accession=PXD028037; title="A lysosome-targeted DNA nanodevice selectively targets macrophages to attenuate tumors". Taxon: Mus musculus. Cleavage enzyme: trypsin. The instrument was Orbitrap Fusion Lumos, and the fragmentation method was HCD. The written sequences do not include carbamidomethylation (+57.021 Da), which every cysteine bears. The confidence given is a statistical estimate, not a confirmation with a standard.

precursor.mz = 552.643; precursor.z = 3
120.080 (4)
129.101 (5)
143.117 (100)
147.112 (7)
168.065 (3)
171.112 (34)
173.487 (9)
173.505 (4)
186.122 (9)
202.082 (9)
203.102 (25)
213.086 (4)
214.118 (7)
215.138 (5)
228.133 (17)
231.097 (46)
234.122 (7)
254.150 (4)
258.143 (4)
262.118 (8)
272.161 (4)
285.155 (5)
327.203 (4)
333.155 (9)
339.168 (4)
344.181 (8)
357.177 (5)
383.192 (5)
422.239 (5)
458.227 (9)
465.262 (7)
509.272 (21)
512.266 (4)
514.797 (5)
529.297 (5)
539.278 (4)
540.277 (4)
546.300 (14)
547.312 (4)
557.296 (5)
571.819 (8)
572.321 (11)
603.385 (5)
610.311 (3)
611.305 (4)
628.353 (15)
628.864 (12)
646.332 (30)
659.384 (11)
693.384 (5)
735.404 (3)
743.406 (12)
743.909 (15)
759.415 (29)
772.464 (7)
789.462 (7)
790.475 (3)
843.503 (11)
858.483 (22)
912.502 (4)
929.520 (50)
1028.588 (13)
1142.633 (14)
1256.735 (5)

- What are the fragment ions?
  y1 147.112; y3 422.239; y4 509.272; y5 646.332; y6 759.415; y7 858.483; y8 929.520; y8^2 465.262; y9 1028.588; y9^2 514.797; y10 1142.633; y10^2 571.819; y13^2 743.406; b2 171.112; b3 272.161; y1-H2O 129.101; y2-NH3 258.143; b3-H2O 254.150; b4-H2O 383.192; b6-NH3 611.305; a2 143.117; int. NV-CO 186.122; int. TE-CO 203.102; int. TE-H2O 213.086; int. NV 214.118; int. IN 228.133; int. TE 231.097; int. NVA 285.155; int. INV 327.203; int. EIN-H2O 339.168; int. TEI 344.181; int. EIN 357.177; int. TEIN 458.227; imm F 120.080; y10^2+i 572.321; y13^2+i 743.909

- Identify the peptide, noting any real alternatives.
  AVTEINVAVLHSFQK
Probability correct: 0.99
Also possible: none

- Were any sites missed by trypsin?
  Missed sites: 0.

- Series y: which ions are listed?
  y1, y3, y4, y5, y6, y7, y8, y9, y10 and y13.

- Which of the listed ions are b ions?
  b2 and b3.

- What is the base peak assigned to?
  The ion at m/z 143.117 is a2, corresponding to the first 2 residues (AV), charge 1+, minus CO.